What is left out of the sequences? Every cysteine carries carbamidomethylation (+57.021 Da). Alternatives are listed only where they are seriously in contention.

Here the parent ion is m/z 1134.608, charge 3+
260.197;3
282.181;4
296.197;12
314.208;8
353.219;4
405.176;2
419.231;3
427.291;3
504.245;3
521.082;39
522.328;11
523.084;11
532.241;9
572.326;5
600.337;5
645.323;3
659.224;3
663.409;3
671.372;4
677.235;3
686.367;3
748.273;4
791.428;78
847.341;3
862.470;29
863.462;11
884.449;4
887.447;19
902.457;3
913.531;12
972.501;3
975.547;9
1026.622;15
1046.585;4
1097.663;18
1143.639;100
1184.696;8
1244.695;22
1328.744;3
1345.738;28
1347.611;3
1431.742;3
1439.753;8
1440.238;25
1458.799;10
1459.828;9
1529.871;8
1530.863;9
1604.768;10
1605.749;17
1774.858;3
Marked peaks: 260.197 y2, 282.181 internal PAL, 296.197 b3-H2O, 314.208 b3, 353.219 internal PALA, 427.291 b4, 522.328 y4, 532.241 internal PGDYV, 572.326 y11^2, 645.323 internal PGDYVL, 686.367 b7, 791.428 y7, 862.470 y8, 863.462 y17-H2O^2, 887.447 b19^2, 913.531 b9, 972.501 b21^2, 975.547 y9, 1026.622 b10, 1046.585 y10, 1097.663 b11, 1143.639 y11, 1184.696 b12, 1244.695 y12, 1328.744 b14, 1345.738 y13, 1431.742 b31-H2O^2, 1458.799 y14, 1529.871 y15, 1530.863 y15 isotope
Likeliest peptide: LSILSGDKVLASGSSADGDVALTTPALAPGDYVLK (prob. 99%)
Modified residues: none | Molecular formula: C150H249N37O52 | Source protein: Uncharacterized protein (CCNA_00636, A0A0H3C692) | Location: 167-201 | Taxon: Caulobacter vibrioides | Order not fixed by the main ion series: L1-I3, S5-D7, K8-V9, G13-S14, S15-D19, P29-D31, Y32-V33, L34-K35

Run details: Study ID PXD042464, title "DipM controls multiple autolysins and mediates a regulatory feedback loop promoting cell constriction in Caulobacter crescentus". The sample is from Caulobacter vibrioides. Formaldehyde-crosslinked cells grown in M2G with xylose were lysed (French press, Triton X-100), anti-FLAG magnetic bead pull-down, on-bead trypsin digestion, C18 cleanup, LC-MS/MS on Q Exactive Plus. Experimental condition: strain: NA1000 derivative; material: cells; extract: anti-FLAG co-immunoprecipitation after formaldehyde crosslinking. Proteins were cut into peptides with trypsin. The instrument was Q Exactive Plus, and the fragmentation method was HCD.